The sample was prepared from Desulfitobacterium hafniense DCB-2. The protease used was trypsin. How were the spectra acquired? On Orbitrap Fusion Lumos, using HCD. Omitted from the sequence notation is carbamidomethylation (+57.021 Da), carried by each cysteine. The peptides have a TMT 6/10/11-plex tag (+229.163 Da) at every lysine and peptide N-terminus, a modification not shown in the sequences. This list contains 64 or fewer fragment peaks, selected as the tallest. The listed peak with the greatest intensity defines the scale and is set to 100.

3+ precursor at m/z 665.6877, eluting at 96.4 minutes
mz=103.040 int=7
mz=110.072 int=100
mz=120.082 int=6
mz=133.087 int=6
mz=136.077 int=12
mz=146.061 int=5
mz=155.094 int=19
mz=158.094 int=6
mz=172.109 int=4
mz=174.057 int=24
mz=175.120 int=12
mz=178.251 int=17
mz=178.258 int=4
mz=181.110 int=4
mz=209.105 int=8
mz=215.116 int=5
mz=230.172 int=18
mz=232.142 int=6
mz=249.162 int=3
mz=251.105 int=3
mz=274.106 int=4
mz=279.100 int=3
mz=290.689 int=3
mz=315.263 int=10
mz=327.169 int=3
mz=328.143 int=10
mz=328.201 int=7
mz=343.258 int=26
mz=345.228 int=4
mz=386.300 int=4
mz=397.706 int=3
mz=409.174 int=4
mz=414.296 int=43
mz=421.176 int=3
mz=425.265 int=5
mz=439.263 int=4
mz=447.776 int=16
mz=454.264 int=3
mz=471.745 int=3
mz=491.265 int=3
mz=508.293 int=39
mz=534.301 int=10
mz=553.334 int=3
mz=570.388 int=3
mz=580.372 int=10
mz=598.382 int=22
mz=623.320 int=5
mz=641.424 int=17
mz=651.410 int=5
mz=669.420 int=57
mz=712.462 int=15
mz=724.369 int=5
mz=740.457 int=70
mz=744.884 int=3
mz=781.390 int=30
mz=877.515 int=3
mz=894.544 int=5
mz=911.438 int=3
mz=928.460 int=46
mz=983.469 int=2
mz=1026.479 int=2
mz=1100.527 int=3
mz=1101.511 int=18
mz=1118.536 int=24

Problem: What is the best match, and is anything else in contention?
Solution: LAPSAAHW(kyn)FGTDYLGR
How sure: 0.90

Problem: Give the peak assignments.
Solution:
110.072	imm(H)
120.082	imm(F)
136.077	imm(Y)
158.094	y1-NH3
175.120	y1
181.110	int(AH-CO)
209.105	int(AH)
215.116	y2-NH3
230.172	whole tag
232.142	y2
251.105	int(DY-CO)
274.106	int(GTD)
279.100	int(DY)
315.263	a1
327.169	int(APSA)
328.143	int(HW(kyn))
328.201	y3-NH3
343.258	b1
345.228	y3
386.300	a2
414.296	b2
421.176	int(FGTD)
439.263	b7++
491.265	y4-NH3
508.293	y4
534.301	b8++
570.388	a4
580.372	b4-H2O
598.382	b4
623.320	y5
641.424	a5
651.410	b5-H2O
669.420	b5
712.462	a6
724.369	y6
740.457	b6
781.390	y7
877.515	b7
911.438	y8-NH3
928.460	y8
1100.527	y9-H2O
1101.511	y9-NH3
1118.536	y9

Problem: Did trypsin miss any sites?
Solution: No site was missed.

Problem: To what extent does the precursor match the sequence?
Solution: Theory gives m/z 665.6810; the error is then +10.0 ppm.

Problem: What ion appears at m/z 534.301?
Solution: The peak at m/z 534.301 is the ion b8++, which here means the first 8 residues (LAPSAAHW), charge 2+.